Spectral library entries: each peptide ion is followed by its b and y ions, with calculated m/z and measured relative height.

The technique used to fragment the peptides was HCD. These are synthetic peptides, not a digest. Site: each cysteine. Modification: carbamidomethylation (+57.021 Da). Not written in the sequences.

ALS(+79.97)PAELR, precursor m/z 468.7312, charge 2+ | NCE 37
175.119[26] y1
185.128[18] b2
288.203[47] y2
293.171[36] y5^2+
352.127[6] b3
417.246[37] y3
488.283[59] y4
585.336[100] y5
752.334[2] y6

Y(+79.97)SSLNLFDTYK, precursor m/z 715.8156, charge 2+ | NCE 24
147.113[11] y1
310.176[10] y2
331.069[38] b2
411.224[16] y3
418.101[27] b3
450.727[2] y7^2+
526.251[39] y4
531.185[9] b4
550.785[5] y9^2+
594.301[4] y10^2+
645.228[14] b5
673.319[80] y5
758.312[20] b6
786.403[47] y6
900.446[100] y7
1013.530[34] y8
1020.407[4] b8
1100.562[56] y9
1121.455[2] b9
1187.594[7] y10
1284.518[2] b10

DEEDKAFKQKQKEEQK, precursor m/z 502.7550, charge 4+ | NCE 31
147.113[29] y1
245.077[53] b2
275.171[8] y2
331.179[3] y5^2+
374.119[5] b3
391.891[5] y9^3+
440.914[7] y10^3+
449.889[2] b11^3+
459.256[8] y7^2+
464.593[12] y11^3+
489.146[5] b4
492.588[2] b12^3+
507.291[31] y12^3+
523.285[14] y8^2+
533.257[5] y4
545.634[37] y13^3+
578.616[5] b14^3+
587.333[19] y9^2+
588.648[100] y14^3+
610.301[5] b10^2+
621.302[7] b15^3+
631.662[24] y15^3+
660.867[19] y10^2+
661.352[24] y5
674.331[5] b11^2+
696.386[24] y11^2+
760.433[7] y12^2+
789.410[5] y6
835.347[2] b7
917.505[2] y7